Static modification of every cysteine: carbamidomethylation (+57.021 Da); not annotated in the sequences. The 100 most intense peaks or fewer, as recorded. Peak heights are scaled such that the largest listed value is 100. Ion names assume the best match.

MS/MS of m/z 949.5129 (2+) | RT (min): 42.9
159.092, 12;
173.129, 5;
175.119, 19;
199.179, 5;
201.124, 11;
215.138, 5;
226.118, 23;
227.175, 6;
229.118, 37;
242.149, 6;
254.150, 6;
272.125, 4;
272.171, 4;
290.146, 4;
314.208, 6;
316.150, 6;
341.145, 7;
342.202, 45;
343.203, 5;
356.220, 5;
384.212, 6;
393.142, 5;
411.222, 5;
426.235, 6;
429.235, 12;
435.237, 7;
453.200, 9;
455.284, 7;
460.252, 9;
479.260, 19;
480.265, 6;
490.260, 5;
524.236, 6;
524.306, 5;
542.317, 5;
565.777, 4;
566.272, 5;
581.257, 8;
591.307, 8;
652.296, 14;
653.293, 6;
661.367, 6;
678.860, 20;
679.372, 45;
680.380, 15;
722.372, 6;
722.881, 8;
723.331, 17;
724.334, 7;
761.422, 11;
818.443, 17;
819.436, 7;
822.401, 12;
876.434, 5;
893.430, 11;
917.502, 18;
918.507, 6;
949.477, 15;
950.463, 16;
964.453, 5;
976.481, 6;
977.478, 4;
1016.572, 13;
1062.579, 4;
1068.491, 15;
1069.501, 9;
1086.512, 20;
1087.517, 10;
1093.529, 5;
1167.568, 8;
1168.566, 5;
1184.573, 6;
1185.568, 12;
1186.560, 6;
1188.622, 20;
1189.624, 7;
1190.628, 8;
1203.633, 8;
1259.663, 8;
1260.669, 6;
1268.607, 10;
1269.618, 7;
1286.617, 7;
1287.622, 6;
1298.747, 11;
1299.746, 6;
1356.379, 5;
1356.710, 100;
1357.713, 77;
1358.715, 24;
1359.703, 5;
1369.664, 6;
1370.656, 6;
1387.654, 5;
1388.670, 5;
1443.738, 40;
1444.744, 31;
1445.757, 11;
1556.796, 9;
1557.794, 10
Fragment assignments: y1 at 175.119, LL-CO internal at 199.179, a2 at 201.124, PAG internal at 226.118, LL internal at 227.175, b2 at 229.118, GDV internal at 272.125, y2 at 272.171, a3 at 314.208, PAGD internal at 341.145, b3 at 342.202, b3 iso1 at 343.203, ELL internal at 356.220, b4 at 455.284, y4 at 460.252, b5-H2O at 524.306, b5 at 542.317, y14++ at 678.860, y15++ at 722.372, y8 at 818.443, y9 at 917.502, y9 iso1 at 918.507, y10 at 1016.572, b11-H2O at 1062.579, y12 at 1188.622, y12 iso1 at 1189.624, y12 iso2 at 1190.628, y13 at 1259.663, y13 iso1 at 1260.669, y14 at 1356.710, y14 iso1 at 1357.713, y14 iso2 at 1358.715, y15 at 1443.738, y15 iso1 at 1444.744, y15 iso2 at 1445.757
Hits:
* VELLSPAGDVVSSALSTPR [high, 99%]
Molecular formula: C82H140N22O29
Theoretical neutral mass: 1897.0157 Da
Precursor error: -2.3 ppm
Intensity explained: 52%

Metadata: organism=Nicotiana benthamiana. The peptides come from proteins digested with trypsin. Setup: Q Exactive, HCD.